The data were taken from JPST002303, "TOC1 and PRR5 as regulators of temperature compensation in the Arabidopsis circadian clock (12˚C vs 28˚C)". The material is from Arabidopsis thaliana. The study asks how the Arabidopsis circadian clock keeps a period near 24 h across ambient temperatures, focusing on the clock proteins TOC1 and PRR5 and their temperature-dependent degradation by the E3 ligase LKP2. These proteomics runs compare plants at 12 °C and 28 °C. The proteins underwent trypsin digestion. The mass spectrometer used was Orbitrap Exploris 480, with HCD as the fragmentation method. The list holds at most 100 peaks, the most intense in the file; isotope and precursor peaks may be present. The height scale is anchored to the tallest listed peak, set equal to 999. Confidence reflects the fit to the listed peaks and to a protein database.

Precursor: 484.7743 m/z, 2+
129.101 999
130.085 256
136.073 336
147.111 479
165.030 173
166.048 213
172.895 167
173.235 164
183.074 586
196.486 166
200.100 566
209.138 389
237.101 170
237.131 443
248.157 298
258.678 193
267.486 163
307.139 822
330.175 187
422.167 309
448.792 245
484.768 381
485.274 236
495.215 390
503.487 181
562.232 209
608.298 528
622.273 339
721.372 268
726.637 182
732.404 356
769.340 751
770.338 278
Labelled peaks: [(129.101, "y1-H2O"), (130.085, "y1-NH3"), (147.111, "y1"), (209.138, "a2"), (237.131, "b2"), (248.157, "y2"), (484.768, "parent²⁺"), (485.274, "parent²⁺+i"), (495.215, "b4"), (608.298, "b5"), (721.372, "b6"), (732.404, "y6")]
Interpretation: HVEELLTK
ID confidence: 99%
Other possibilities: none found
Molecular formula: C43H73N11O14 | Monoisotopic mass: 967.5338 Da | Precursor error: +0.2 ppm | Bond coverage: 5 of 7 | Measured neutral mass: 967.534 Da